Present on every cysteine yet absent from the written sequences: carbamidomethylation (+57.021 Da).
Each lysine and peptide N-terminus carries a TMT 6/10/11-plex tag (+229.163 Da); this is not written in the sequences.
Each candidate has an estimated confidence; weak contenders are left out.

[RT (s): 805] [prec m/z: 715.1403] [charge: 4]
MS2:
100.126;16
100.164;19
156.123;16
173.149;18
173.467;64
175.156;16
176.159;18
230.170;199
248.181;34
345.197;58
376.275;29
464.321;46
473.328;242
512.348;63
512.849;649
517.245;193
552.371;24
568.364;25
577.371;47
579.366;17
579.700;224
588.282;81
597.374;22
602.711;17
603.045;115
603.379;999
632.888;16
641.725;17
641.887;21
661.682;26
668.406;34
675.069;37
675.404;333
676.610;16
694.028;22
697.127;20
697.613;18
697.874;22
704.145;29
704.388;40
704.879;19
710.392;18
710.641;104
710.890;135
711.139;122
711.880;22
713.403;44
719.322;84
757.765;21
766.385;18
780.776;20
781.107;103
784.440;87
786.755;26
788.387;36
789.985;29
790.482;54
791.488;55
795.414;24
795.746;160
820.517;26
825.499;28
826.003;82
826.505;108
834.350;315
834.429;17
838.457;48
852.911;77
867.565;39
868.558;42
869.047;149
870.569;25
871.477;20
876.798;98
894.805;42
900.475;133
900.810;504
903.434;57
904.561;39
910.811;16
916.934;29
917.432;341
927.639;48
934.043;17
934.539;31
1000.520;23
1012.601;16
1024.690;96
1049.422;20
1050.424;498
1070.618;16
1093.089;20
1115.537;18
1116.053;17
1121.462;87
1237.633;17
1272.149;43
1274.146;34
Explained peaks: 376.275 y1, 473.328 y2, 927.639 y4, 464.321 y4^2, 1024.690 y5, 512.849 y5^2, 577.371 y6^2, 641.887 y7^2, 820.517 y8^2, 869.047 y9^2, 579.700 y9^3, 904.561 y10^2, 603.379 y10^3, 641.725 y11^3, 1012.601 y12^2, 675.404 y12^3, 781.107 y15^3, 838.457 y17^3, 345.197 b1, 517.245 b3, 588.282 b4, 719.322 b5, 834.350 b6, 1050.424 b8, 1121.462 b9, 788.387 b11^2, 852.911 b12^2, 917.432 b13^2, 795.746 b16^3, 568.364 y6-18^2, 632.888 y7-18^2, 710.641 prec-18^4, 710.890 prec-17^4, 552.371 int. PPK, 713.403 int. PKEE, 230.170 cleaved tag, 711.139 prec-17^4 iso1
Possible peptides:
1) DGDAMDTDAPKEEPPKPK | 99%
Monoisotopic mass: 2856.5351 Da
Mass error: -1.0 ppm
Protein: Uncharacterized protein (CTHT_0029880, G0S8H3)
Protein positions: 530-547
Neutral mass: 2856.532 Da
Residues the ladder does not order: G2-D3, P15-K16

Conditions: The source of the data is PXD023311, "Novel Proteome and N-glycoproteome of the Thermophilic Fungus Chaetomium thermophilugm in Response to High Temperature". Source organism: Thermochaetoides thermophila. Experimental condition: strain: CGMCC 3.17990; material: mycelium; medium: CCM medium; time: 3 days growth; temperature: 30, 50 and 55 °C mixed in one TMT set; fraction: 5. Protease used: trypsin. Acquired on Q Exactive Plus with HCD.